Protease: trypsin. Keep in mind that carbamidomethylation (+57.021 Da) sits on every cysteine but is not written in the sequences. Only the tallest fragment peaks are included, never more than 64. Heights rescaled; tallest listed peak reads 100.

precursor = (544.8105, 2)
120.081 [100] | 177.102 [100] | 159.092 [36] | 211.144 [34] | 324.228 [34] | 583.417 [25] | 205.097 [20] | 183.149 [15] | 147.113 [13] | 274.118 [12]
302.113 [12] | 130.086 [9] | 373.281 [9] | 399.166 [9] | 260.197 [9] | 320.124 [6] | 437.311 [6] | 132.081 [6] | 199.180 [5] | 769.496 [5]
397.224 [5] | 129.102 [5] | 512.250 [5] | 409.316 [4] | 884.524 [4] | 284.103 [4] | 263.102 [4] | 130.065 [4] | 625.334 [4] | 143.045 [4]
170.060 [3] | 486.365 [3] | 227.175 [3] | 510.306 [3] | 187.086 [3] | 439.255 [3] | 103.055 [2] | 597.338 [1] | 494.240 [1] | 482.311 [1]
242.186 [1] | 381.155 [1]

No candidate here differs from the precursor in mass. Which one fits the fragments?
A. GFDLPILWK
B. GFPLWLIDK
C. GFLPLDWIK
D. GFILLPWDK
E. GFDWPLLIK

E, sequence GFDWPLLIK. Per candidate, the matched b and y ions number 5 for A, 3 for B, 4 for C, 3 for D and 9 for E.

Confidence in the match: almost certain
Fragment matches: y1 (147.113) | y2 (260.197) | y3 (373.281) | y4 (486.365) | y5 (583.417) | y6 (769.496) | y7 (884.524) | b2 (205.097) | b3 (320.124) | y1-H2O (129.102) | y1-NH3 (130.086) | y2-H2O (242.186) | b2-H2O (187.086) | b3-H2O (302.113) | a2 (177.102) | internal-PL-CO (183.149) | internal-LL-CO (199.180) | internal-PL (211.144) | internal-LL (227.175) | internal-FD (263.102) | internal-PLL (324.228) | internal-WPL (397.224) | internal-DWP (399.166) | internal-PLLI (437.311) | internal-WPLL (510.306) | internal-DWPL (512.250) | Imm-F (120.081) | Imm-W (159.092)